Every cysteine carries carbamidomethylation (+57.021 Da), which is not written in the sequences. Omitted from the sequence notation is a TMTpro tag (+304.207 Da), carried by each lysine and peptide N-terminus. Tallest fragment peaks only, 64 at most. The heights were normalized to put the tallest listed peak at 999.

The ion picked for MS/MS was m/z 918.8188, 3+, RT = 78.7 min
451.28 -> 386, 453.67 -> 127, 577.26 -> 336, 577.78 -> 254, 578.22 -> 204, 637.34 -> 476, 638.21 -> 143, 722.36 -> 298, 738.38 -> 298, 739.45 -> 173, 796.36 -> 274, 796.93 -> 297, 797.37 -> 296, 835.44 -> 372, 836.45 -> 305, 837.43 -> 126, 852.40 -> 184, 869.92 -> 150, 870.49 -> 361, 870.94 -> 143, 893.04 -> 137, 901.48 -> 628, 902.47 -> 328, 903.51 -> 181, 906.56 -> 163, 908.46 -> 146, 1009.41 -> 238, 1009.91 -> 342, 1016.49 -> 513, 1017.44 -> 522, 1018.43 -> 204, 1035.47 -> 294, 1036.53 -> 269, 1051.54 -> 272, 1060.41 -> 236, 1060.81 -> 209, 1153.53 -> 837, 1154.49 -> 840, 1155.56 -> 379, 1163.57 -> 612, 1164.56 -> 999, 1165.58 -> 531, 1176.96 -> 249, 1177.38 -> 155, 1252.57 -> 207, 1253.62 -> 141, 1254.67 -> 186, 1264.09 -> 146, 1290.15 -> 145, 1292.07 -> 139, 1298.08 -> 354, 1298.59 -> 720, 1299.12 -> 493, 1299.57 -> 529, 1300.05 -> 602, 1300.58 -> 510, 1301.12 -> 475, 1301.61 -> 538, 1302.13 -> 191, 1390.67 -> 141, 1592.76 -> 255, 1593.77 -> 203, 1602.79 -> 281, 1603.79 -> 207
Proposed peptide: VCSAIAEQPELVHDYTWK, near certain
Chemical formula: C112[13C]14H194N26[15N]4O36S; Explained intensity: 36%; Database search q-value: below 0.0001; Organism: Streptomyces formicae
Annotated peaks:
y1	451.28
y2	637.34
y3	738.38
y4	901.48
y5	1016.49
y6	1153.53
y6^2	577.26
y7	1252.57
y10^2	796.36
b4	722.36
b5	835.44
b6	906.56
b6^2	453.67
b7	1035.47
b8	1163.57
b13^2	869.92
b15^2	1009.41
y14^2 or b7-H2O	1017.44
y2 iso1	638.21
y3 iso1	739.45
y4 iso1	902.47
y7 iso1	1253.62

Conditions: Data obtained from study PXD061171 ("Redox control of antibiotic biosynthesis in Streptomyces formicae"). The sample was taken from Streptomyces formicae. Digestion enzyme: trypsin. The measurements used Orbitrap Eclipse as the mass spectrometer and CID for fragmentation. The fragment scans are low resolution (about ±0.5 m/z).